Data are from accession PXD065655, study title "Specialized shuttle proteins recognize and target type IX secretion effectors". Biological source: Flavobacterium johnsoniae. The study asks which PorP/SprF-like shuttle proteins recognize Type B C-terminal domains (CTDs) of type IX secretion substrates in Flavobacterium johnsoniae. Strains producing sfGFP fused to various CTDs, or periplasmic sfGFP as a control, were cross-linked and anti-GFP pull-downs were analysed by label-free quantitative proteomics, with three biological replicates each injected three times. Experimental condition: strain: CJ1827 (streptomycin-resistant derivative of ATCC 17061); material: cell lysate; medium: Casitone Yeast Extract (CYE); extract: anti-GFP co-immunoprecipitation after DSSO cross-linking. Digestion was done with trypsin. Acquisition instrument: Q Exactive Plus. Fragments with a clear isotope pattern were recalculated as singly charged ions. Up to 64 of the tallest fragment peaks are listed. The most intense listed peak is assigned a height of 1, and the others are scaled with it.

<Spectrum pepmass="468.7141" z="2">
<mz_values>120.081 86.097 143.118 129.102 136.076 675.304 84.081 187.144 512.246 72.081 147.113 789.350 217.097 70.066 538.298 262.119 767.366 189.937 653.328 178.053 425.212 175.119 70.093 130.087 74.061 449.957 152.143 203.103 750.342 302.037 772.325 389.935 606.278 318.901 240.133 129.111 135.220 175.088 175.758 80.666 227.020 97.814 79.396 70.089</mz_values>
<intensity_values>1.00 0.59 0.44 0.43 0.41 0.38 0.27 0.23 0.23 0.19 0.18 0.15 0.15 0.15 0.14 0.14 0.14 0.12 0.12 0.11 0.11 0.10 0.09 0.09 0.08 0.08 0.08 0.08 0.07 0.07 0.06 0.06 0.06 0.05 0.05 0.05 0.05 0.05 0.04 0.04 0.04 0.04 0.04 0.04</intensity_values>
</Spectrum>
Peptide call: FNYSYSR (99%)
Formula: C43H57N11O13
Monoisotopic mass: 935.4137 Da
Bonds covered: 5 of 6
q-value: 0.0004
Residues the ladder does not order: Y5-S6
Assigned peaks: 175.119 = y1 +R | 425.212 = y3 +YS | 512.246 = y4 +S | 675.304 = y5 +Y | 789.350 = y6 +N | 262.119 = b2 +FN | 772.325 = y6-NH3 | 120.081 = imm(F) | 136.076 = imm(Y)